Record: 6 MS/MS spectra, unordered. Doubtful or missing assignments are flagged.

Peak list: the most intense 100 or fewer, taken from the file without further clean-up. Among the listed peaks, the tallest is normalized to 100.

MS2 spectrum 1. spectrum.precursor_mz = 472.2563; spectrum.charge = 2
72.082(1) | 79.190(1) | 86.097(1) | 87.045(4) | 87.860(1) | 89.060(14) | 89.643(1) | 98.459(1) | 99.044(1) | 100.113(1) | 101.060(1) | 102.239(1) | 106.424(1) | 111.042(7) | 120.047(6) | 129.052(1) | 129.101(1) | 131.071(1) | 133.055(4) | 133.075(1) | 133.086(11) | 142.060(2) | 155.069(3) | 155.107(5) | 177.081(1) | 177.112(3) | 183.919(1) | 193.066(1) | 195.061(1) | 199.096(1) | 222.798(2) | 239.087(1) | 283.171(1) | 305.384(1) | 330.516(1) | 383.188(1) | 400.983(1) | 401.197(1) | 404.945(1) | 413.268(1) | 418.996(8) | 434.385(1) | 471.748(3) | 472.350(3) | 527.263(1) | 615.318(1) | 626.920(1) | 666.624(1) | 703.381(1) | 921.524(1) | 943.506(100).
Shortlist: none found

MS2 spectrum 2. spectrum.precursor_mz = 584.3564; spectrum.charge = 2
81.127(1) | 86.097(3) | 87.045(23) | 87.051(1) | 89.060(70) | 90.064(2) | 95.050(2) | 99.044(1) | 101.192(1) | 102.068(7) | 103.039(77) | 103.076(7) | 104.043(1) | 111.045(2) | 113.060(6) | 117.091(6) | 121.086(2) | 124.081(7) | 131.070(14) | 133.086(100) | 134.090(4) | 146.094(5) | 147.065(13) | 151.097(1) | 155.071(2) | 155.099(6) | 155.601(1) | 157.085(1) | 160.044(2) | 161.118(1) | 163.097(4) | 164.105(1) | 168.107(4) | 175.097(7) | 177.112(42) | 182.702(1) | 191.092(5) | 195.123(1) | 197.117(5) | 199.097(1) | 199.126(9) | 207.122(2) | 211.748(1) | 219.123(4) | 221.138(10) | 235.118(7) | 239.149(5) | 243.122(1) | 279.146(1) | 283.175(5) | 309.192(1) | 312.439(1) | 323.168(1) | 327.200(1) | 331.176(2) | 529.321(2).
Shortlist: unidentified

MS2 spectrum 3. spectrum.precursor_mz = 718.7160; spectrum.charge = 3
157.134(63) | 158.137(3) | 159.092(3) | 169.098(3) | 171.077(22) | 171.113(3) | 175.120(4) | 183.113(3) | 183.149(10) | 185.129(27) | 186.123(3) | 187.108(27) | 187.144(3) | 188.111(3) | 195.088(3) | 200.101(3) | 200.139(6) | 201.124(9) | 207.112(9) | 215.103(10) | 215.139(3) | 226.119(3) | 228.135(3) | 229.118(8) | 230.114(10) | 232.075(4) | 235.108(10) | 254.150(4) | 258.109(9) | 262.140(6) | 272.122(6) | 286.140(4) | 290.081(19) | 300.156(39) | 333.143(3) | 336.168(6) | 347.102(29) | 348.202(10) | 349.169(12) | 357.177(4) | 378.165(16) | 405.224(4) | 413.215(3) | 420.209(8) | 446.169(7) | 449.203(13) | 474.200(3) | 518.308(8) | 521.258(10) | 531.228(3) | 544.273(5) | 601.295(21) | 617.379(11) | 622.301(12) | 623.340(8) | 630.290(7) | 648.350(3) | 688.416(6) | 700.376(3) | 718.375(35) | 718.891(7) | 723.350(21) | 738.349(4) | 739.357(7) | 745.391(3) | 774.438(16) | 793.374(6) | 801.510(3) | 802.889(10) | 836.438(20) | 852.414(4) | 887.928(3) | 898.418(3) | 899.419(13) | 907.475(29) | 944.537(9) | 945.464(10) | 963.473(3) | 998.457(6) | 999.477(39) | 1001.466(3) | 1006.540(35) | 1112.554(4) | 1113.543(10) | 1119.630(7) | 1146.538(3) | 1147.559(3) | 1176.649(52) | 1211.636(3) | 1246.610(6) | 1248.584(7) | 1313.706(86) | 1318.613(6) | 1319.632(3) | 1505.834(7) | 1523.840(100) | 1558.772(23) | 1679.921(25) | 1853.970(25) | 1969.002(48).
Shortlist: no reliable match

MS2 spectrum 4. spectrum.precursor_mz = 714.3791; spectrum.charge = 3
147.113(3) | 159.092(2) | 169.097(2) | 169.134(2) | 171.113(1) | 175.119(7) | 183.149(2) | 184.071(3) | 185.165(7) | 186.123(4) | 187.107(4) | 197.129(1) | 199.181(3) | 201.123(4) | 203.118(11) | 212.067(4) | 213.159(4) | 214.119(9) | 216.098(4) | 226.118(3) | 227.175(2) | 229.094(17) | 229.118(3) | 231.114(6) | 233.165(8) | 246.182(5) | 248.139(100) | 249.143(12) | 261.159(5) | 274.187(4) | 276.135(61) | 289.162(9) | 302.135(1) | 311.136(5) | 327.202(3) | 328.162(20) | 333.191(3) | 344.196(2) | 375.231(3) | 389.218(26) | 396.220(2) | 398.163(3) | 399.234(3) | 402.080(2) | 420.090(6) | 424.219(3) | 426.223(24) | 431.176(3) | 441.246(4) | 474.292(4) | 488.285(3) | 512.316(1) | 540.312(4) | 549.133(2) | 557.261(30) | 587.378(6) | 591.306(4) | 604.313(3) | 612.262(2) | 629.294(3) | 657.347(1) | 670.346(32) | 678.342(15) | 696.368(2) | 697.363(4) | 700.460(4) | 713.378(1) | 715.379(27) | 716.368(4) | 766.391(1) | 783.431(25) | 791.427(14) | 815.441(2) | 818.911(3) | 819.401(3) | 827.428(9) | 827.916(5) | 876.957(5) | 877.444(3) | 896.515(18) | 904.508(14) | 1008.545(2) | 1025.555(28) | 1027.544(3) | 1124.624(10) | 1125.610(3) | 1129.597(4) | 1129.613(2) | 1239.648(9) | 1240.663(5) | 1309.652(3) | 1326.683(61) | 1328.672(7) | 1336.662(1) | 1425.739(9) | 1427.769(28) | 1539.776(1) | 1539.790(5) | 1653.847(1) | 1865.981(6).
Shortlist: no peptide assigned

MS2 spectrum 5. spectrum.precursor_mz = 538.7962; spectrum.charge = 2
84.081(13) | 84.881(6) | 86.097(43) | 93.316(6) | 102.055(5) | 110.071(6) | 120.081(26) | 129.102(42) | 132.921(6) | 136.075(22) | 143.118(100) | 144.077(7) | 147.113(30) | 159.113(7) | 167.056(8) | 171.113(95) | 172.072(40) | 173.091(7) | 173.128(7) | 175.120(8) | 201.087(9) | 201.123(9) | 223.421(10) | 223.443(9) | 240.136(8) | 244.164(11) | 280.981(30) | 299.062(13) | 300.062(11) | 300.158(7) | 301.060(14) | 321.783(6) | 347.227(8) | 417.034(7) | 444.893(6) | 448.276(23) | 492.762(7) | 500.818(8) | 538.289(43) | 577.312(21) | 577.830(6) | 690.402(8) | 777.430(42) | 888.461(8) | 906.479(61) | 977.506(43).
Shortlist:
1. VAESLETSLK (0.99)
Elemental formula: C46H81N11O18
Mass error: +1.6 ppm
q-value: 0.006
Order not fixed by the main ion series: S8-L9
Peak identities:
147.113  y1+
347.227  y3+
448.276  y4+
577.312  y5+
690.402  y6+
777.430  y7+
906.479  y8+
977.506  y9+
171.113  b2+
300.158  b3+
129.102  y1-H2O+
888.461  y8-H2O+
143.118  a2+
173.091  internal AE-CO
173.128  internal SL-CO
201.087  internal AE
201.123  internal SL
84.081  Imm-K-NH3
86.097  Imm-L/I
102.055  Imm-E

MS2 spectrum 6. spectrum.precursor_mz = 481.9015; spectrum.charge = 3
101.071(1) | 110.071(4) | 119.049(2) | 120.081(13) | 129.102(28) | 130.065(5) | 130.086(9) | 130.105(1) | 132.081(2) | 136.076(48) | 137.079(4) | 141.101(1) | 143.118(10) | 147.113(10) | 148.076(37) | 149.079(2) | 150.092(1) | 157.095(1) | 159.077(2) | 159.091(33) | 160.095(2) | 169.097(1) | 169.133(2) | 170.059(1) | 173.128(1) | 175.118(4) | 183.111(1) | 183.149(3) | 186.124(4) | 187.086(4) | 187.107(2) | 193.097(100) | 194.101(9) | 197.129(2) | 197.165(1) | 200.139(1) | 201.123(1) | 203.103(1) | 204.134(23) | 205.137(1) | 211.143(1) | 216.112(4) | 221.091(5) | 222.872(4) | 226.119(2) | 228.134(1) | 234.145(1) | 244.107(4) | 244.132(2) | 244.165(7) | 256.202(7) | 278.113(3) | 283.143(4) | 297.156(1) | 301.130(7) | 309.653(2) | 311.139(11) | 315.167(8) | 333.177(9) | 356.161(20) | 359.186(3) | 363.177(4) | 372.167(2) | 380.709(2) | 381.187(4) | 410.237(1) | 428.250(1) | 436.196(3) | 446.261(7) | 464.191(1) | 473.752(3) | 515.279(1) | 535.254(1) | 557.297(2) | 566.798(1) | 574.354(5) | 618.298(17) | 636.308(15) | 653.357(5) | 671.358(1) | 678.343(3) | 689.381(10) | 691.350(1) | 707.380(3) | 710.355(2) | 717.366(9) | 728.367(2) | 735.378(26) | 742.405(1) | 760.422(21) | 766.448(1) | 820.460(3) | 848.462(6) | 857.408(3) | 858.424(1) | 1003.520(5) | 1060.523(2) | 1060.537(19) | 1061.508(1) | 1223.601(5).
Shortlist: not identified

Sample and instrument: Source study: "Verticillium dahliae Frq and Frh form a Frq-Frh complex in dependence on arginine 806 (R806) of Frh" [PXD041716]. The sample analysed here came from Verticillium dahliae JR2. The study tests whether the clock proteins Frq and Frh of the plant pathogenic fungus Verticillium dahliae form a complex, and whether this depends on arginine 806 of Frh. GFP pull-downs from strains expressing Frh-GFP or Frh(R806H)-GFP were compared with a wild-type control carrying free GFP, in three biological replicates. The proteins underwent trypsin digestion. MS used: Q Exactive HF. Multiply charged fragments may be listed at their singly charged m/z, since the data were charge-deconvoluted.